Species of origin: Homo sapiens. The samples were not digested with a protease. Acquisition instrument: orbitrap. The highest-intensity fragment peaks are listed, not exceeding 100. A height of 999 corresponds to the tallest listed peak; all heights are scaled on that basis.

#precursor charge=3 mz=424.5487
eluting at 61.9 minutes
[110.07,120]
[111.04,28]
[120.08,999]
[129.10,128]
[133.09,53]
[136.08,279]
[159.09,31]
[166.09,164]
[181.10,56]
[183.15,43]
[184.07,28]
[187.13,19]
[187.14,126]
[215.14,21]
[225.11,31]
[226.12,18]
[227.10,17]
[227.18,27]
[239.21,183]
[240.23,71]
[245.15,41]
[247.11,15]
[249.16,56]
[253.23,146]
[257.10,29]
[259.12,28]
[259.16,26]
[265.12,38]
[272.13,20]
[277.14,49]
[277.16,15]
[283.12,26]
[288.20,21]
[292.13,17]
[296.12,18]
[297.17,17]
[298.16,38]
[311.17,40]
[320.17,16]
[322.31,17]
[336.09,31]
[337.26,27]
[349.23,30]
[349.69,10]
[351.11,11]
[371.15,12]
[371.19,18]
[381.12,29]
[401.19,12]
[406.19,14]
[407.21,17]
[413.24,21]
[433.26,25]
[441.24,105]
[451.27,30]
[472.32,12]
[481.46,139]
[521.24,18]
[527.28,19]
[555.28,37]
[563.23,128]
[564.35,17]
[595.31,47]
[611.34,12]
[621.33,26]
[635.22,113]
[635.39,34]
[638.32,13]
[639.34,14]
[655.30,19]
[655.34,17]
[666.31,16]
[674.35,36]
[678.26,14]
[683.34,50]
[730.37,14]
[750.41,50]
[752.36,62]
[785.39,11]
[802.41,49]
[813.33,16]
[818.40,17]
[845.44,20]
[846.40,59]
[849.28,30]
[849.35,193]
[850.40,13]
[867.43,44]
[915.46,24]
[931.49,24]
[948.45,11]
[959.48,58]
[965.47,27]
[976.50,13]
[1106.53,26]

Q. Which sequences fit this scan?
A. IYQHRFNFF
Probability correct: 0.99

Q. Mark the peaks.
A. 120.08 is F immonium; 136.08 is Y immonium; 166.09 is y1; 110.07 is H immonium; 441.24 is internal-HRF; 959.48 is b7; 249.16 is a2; 867.43 is y6; 555.28 is internal-HRFN; 931.49 is a7; 845.44 is b6; 277.16 is b2; 730.37 is y5; 850.40 is y6-NH3; 349.69 is b5++

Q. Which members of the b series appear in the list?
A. b2, b5, b6 and b7.